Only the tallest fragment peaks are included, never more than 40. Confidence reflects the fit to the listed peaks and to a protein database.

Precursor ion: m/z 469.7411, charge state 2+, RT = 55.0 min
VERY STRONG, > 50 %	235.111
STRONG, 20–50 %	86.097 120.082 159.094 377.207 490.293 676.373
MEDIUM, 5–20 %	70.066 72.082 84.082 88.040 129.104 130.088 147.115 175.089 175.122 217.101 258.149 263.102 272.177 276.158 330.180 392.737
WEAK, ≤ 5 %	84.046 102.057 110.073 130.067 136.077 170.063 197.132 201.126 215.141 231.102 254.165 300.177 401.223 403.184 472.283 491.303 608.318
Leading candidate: DFWLTEK
How sure: 99%
Modifications: none; Molecular formula: C45H63N9O13; Calculated monoisotopic mass: 937.4545 Da; Error: +14.0 ppm; Matched intensity: 82%; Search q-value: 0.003; Species: Homo sapiens; Specificity: one end was not made by the enzyme
Peak annotations: [(84.046, "imm(E-H2O)"), (84.082, "imm(K-NH3)"), (86.097, "imm(L/I)"), (88.040, "a1"), (102.057, "imm(E)"), (120.082, "imm(F)"), (129.104, "y1-H2O"), (130.088, "y1-NH3"), (147.115, "y1"), (159.094, "imm(W)"), (197.132, "LT-H2O internal"), (215.141, "LT internal"), (231.102, "TE internal"), (235.111, "a2"), (258.149, "y2-H2O"), (263.102, "b2"), (272.177, "WL-CO internal"), (276.158, "y2"), (300.177, "WL internal"), (330.180, "y5-NH3++"), (377.207, "y3"), (401.223, "WLT internal"), (472.283, "y4-H2O"), (490.293, "y4"), (676.373, "y5")]

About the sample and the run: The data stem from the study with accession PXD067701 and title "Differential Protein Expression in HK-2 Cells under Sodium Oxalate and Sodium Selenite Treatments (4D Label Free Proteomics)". Source organism: Homo sapiens. Sample conditions: strain: HK-2; material: cells; treatment: sodium oxalate. The proteins were cleaved with trypsin. The spectra come from Q Exactive, and fragmentation was by HCD.